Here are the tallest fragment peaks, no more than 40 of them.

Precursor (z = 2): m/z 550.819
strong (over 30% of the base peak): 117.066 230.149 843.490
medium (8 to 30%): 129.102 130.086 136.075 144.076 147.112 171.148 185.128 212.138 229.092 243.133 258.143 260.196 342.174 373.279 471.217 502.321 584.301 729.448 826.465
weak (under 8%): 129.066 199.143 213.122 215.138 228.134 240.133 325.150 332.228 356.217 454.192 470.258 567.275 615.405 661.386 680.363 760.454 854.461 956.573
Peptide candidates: {"[Carbamidomethyl]-SLNNLELIK": "more likely than not, 80%"}
Annotation: a1 117.066, y1-18 129.102, y1-17 130.086, y1 147.112, int LE-28 215.138, int LN 228.134, int NN 229.092, a2 230.149, b2-18 240.133, int LE 243.133, b2 258.143, y2 260.196, int LNN 342.174, int LEL 356.217, y3 373.279, int NLEL 470.258, int NNLE 471.217, y4 502.321, y5 615.405, y6 729.448, y7-17 826.465, y7 843.490, y8 956.573

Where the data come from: Organisms in this study: Dictyostelium discoideum and Salmonella enterica subsp. enterica serovar Typhimurium str. 14028S. Experimental condition: fraction: gel slice 3. The peptides come from proteins digested with trypsin. Fragmentation was carried out by HCD, with Q Exactive as the instrument.